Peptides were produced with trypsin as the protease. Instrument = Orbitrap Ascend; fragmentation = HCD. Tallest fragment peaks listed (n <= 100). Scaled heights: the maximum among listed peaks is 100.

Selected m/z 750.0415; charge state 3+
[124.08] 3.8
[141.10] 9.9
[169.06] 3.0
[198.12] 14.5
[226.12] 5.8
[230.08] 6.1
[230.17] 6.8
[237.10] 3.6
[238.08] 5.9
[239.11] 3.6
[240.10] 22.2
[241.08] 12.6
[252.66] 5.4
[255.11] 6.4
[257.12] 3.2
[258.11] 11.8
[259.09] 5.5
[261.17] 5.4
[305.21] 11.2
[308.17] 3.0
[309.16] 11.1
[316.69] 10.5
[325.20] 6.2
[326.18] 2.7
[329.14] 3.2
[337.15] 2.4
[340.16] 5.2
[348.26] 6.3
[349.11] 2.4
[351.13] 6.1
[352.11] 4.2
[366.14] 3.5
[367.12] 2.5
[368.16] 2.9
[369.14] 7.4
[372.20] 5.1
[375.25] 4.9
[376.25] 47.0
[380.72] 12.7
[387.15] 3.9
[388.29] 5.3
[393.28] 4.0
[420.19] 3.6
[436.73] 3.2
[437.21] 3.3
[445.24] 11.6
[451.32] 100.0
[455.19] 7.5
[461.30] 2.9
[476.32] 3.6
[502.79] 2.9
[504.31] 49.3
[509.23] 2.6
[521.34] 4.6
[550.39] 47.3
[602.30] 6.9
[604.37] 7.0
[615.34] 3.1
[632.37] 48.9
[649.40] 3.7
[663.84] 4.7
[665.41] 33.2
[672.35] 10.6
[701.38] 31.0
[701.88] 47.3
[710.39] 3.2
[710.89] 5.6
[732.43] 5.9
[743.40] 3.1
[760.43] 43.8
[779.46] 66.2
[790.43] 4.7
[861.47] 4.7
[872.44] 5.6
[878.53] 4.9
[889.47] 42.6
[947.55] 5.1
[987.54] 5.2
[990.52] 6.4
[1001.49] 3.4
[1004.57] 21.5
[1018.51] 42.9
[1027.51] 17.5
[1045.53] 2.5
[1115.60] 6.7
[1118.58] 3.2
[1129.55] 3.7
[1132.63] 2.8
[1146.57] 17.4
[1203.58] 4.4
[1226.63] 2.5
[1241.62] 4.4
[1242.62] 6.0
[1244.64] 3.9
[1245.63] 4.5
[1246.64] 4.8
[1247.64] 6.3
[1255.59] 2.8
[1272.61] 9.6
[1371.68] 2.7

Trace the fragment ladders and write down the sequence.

Neutral mass 2247.103 Da (precursor m/z 750.0415, 3+).

y-ion series, C-terminus onward, starting at 19.018 (water plus a proton):
y1 451.32: +432.30 = K(+304.21)
y2 550.39: +99.07 = V
y3 665.41: +115.02 = D
y4 779.46: +114.05 = N
y5 878.53: +99.07 = V
y6 1045.53: +167.00 = S(+79.97)
Last y ion to MH+: 1202.58 = a gap of unknown composition

b ladder from the N-terminus, baseline proton = 1.007:
b1 376.25: +375.24 = A with the terminal +304.21
b2 504.31: +128.06 = Q
b3 632.37: +128.06 = Q
b4 760.43: +128.06 = Q
b5 889.47: +129.04 = E
b6 1018.51: +129.04 = E
b7 1146.57: +128.06 = Q
b8 1203.58: +57.01 = G

Match: [TMTpro]-AQQQEEQGS[Phospho]VNDVK[TMTpro], calculated mass 2247.103 Da.

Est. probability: 0.99
Explained peaks: {"ND internal": 230.08, "QE-18 internal": 240.10, "EE-18 internal": 241.08, "QQ internal": 257.12, "QE internal": 258.11, "EE internal": 259.09, "cleaved tag": 305.21, "VND internal": 329.14, "a1": 348.26, "QEE-18 internal": 369.14, "b1": 376.25, "QEE internal": 387.15, "y1": 451.32, "a2": 476.32, "y7-98(2+)": 502.79, "b2": 504.31, "y2": 550.39, "a3": 604.37, "b3-17": 615.34, "b3": 632.37, "y3": 665.41, "a4": 732.43, "b4-17": 743.40, "b4": 760.43, "y4": 779.46, "a5": 861.47, "b5-17": 872.44, "y5": 878.53, "b5": 889.47, "y6-98": 947.55, "a6": 990.52, "b6-17": 1001.49, "y7-98": 1004.57, "b6": 1018.51, "y6-18": 1027.51, "y6": 1045.53, "a7": 1118.58, "b7-17": 1129.55, "y8-98": 1132.63, "b7": 1146.57, "b8": 1203.58, "b9-98": 1272.61, "b10-98": 1371.68}